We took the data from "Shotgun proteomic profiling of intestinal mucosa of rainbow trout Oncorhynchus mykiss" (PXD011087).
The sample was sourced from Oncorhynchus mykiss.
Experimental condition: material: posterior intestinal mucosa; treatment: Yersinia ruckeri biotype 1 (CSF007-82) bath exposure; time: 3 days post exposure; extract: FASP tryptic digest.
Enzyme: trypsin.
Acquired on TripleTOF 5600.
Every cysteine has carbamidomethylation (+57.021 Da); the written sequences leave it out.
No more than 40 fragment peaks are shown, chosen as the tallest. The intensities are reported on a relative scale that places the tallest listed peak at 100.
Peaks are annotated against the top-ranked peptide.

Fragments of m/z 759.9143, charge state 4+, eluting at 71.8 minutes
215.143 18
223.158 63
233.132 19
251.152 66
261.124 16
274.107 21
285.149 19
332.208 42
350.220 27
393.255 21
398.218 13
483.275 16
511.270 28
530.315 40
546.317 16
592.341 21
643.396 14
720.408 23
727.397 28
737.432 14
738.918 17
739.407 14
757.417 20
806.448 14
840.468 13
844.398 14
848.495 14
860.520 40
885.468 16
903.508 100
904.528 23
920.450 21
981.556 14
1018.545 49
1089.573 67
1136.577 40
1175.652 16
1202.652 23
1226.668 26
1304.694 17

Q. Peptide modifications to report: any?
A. No modification to report.

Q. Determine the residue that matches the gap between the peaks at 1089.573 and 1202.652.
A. A difference of 113.079 is observed; it matches leucine or isoleucine (L/I), residue mass 113.084.

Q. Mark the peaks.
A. 393.255 is y3 | 530.315 is y4 | 643.396 is y5 | 806.448 is y6 | 903.508 is y7 | 1018.545 is y8 | 1089.573 is y9 | 1202.652 is y10 | 251.152 is b2 | 350.220 is b3 | 592.341 is b5 | 720.408 is b7 | 848.495 is b8 | 738.918 is b14^2+ | 332.208 is b3-H2O | 223.158 is a2 | 233.132 is int. PY-CO | 261.124 is int. PY | 274.107 is int. TGD | 398.218 is int. LHF | 511.270 is int. PYLH

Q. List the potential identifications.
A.
#1 HIVLEAGKEILTGDVGTTIADPYLHFVK - 0.99

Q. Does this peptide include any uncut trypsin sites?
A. 1 skipped, after K8.

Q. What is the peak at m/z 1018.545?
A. That peak, m/z 1018.545, is y8: the last 8 residues (DPYLHFVK), charge 1+.